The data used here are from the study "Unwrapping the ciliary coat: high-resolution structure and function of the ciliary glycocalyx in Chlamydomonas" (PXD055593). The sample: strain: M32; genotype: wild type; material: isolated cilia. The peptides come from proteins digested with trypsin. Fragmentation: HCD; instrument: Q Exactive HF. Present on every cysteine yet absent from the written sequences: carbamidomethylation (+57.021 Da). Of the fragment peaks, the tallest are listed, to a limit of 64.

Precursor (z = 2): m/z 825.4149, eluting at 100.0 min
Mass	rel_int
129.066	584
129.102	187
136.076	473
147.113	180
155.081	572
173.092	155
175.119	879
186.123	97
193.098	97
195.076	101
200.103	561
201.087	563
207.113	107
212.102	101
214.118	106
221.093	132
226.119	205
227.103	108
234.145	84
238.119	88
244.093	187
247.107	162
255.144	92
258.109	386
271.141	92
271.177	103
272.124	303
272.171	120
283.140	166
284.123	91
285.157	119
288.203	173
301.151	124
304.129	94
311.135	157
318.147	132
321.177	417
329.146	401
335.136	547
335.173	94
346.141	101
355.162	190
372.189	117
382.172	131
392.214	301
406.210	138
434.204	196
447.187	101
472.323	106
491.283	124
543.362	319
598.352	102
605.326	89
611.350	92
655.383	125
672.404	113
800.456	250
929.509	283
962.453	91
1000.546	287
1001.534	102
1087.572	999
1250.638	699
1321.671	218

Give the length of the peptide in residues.
Number of residues: 16.

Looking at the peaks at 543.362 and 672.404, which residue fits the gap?
They sit 129.042 apart, and that matches glutamate (E) (residue mass 129.043).

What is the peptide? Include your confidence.
AGAEAYSAEQEAAILR 0.99

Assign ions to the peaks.
175.119 = y1; 288.203 = y2; 472.323 = y4; 543.362 = y5; 672.404 = y6; 800.456 = y7; 929.509 = y8; 1000.546 = y9; 1087.572 = y10; 1250.638 = y11; 1321.671 = y12; 129.066 = b2; 200.103 = b3; 329.146 = b4; 271.177 = y2-NH3; 655.383 = y6-NH3; 311.135 = b4-H2O; 382.172 = b5-H2O; 301.151 = a4; 173.092 = AE-CO internal; 201.087 = AE internal; 258.109 = EQ internal; 272.124 = AEA internal; 136.076 = imm Y

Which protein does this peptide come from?
Guanylate kinase 1 (CHLRE_08g377350v5, A0A2K3DHS7), residues 623 to 638.